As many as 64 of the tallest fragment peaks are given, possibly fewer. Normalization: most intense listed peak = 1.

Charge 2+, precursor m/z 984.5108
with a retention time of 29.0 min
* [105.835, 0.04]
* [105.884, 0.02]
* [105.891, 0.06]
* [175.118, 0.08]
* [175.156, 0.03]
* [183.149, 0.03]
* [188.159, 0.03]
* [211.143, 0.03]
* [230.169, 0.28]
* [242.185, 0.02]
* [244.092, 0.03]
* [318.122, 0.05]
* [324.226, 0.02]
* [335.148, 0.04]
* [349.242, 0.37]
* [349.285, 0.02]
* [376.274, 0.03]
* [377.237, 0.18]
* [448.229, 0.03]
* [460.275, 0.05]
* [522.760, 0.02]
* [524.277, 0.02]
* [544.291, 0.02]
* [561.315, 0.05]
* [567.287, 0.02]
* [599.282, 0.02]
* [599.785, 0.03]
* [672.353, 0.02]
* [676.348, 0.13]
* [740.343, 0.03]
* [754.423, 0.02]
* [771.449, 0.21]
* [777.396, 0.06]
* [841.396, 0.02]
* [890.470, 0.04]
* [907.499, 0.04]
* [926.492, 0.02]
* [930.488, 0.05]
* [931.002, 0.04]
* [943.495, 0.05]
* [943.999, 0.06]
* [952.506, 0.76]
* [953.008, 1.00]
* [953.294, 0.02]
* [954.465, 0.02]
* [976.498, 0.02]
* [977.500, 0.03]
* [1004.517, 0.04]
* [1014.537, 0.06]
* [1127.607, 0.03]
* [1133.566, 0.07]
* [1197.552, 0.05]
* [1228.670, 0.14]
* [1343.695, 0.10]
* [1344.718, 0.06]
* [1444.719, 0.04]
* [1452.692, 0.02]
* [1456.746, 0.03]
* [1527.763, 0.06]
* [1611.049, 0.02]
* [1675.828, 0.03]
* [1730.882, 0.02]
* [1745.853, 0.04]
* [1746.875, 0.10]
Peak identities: 175.118 y1 | 335.148 y2 | 448.229 y3 | 561.315 y4 | 771.449 y6 | 1014.537 y8 | 1127.607 y9 | 1228.670 y10 | 1343.695 y11 | 672.353 y11++ | 1444.719 y12 | 377.237 b1 | 524.277 b2 | 740.343 b4 | 841.396 b5 | 954.465 b6 | 1197.552 b8 | 318.122 y2-NH3 | 544.291 y4-NH3 | 754.423 y6-NH3 | 460.275 b2-CH4SO | 676.348 b4-CH4SO | 777.396 b5-CH4SO | 1004.517 b7-CH4SO | 1133.566 b8-CH4SO | 349.242 a1 | 952.506 parent-CH4SO++ | 324.226 PIL internal | 230.169 whole tag | 953.008 parent-CH4SO++ isotope
Putative peptide: [TMT6plex]-FM[Oxidation]TDTINEPILLC[Carbamidomethyl]R (99%)
Monoisotopic mass: 1967.0059 Da
Precursor error: +0.6 ppm
Explained intensity: 78%
Cleavages seen: 11 of 13
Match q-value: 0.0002
Neutral mass: 1967.007 Da
Stretches of unproven order: N7-E8, P9-I10

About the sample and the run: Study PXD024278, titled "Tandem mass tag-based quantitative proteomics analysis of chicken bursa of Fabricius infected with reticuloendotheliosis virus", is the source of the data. Source species: Gallus gallus. The study examines how reticuloendotheliosis virus infection changes the proteome of the chicken bursa of Fabricius over time. Uninfected control chickens were compared with chickens 7, 14, 21 and 28 days after intraperitoneal infection, three chickens per group, using TMT labelling with all groups pooled in each multiplexed set. Sample conditions: strain: specific-pathogen-free chicken; material: bursa of Fabricius; fraction: 5. Digestion protease: trypsin. Instrument: Q Exactive Plus; fragmentation: HCD.